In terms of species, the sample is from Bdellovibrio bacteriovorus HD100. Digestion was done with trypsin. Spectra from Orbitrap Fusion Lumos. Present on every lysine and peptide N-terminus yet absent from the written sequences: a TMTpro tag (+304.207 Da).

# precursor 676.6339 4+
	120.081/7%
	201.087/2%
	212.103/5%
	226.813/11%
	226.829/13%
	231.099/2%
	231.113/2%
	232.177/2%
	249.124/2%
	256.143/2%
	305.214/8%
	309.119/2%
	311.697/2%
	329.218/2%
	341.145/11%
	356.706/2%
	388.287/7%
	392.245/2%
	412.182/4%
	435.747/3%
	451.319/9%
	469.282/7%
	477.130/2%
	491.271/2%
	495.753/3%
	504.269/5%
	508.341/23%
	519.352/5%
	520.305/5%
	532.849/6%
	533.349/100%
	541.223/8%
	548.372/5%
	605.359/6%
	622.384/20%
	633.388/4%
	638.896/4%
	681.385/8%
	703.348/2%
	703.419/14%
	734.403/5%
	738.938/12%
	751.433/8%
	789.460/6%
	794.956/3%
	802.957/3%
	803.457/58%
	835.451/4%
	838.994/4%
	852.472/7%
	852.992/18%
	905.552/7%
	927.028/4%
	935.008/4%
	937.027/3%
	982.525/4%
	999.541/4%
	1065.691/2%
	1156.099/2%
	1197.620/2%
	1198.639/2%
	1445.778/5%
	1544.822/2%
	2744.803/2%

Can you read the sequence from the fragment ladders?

From precursor m/z 676.6339 and charge 4+, the neutral mass comes to 2702.506 Da.

Start at 19.018 (water plus a proton) and follow the y series from the C-terminus:
y1 451.319: +432.301 = K(+304.21)
y2 508.341: +57.022 = G
y3 622.384: +114.043 = N
y4 751.433: +129.049 = E
y5 852.472: +101.039 = T
y6 999.541: +147.069 = F
Beyond the last y ion, up to the whole peptide (MH+): 1703.97 = a gap, not read here

Take a proton (1.007) as the start and read the b series from the N-terminus:
b1 392.245: +391.238 = S with the terminal +304.21
b2 520.305: +128.060 = Q
b3 633.388: +113.083 = L/I
b4 1065.691: +432.303 = K(+304.21)

From b 1065.691, y 999.541 and the neutral mass: 639.29 = a gap, not read here

Together the steps give SQLK<639.29>FTENGK, with each open stretch written as its mass. Leu and Ile weigh the same, so both are written L.

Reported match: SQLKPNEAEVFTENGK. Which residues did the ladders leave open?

639.29: PNEAEV, 639.286 by calculation
Its calculated mass is 2702.506 Da, and the precursor gives 2702.506.

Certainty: 99%
What each peak is: 533.35 b4^2 | 803.46 b9^2 | 508.34 y2 | 622.38 y3 | 852.99 b10^2 | 703.42 b7^2 | 738.94 b8^2 | 341.15 int(PNE) | 451.32 y1 | 305.21 tag ion | 541.22 int(PNEAE) | 751.43 y4 | 120.08 immonium F | 852.47 y5 | 605.36 y3-NH3 | 734.40 y4-NH3 | 520.31 b2 | 212.10 int(PN) | 999.54 y6 | 412.18 int(PNEA) | 638.90 b6^2 | 835.45 y5-NH3 | 633.39 b3 | 311.70 y3^2 | 1065.69 b4 | 491.27 y6-H2O^2 | 231.10 int(TE) | 201.09 int(EA) | 392.25 b1 | 249.12 int(FT) | 231.11 int(FT-H2O)